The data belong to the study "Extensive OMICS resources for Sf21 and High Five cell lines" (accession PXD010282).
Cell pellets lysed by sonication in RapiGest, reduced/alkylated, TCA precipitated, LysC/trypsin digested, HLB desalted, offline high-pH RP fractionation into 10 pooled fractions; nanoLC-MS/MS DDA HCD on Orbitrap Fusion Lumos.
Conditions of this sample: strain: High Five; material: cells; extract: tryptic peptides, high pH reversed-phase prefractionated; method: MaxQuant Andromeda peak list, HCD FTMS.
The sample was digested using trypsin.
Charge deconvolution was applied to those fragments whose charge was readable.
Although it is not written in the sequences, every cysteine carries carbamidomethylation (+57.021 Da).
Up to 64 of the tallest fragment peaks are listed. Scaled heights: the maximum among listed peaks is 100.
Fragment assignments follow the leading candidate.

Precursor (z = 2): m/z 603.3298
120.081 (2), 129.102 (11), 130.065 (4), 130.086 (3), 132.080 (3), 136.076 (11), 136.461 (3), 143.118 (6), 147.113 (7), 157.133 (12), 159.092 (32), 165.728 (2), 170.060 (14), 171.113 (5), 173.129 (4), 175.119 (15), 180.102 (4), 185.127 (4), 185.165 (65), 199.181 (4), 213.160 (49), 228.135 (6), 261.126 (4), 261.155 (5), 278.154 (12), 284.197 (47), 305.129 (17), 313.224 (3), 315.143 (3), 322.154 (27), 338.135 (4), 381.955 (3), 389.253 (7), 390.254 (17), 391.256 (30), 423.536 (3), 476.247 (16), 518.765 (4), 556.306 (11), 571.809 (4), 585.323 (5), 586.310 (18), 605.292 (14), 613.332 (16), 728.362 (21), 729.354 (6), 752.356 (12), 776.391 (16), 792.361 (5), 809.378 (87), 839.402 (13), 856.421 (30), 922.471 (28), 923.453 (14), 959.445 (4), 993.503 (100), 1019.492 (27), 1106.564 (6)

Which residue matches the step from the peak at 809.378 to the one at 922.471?
Spacing 113.093 -> leucine or isoleucine (L/I), residue mass 113.084.

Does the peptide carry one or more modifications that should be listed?
No, there is none to report.

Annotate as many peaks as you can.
{"y1": 147.113, "y2": 261.155, "y5": 476.247, "y6": 605.292, "y7": 752.356, "y8": 809.378, "y9": 922.471, "y10": 993.503, "b2": 213.160, "b3": 284.197, "y1-H2O": 129.102, "y1-NH3": 130.086, "a2": 185.165, "int(IG-CO)": 143.118, "int(IA-CO)": 157.133, "int(IG)": 171.113, "int(IA)": 185.127, "Imm-F": 120.081}

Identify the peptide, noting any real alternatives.
VIAIGFEGSANK - 99%

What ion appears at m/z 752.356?
The peak at m/z 752.356 comes from y7, that is, the last 7 residues (FEGSANK), charge 1+.

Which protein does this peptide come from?
N(6)-L-threonylcarbamoyladenine synthase (SFRICE_000889, A0A2H1VA26, Spodoptera frugiperda), residues 2 to 13; the same sequence is also encoded elsewhere (other genes: 2).

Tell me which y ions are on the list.
y1, y2, y5, y6, y7, y8, y9 and y10.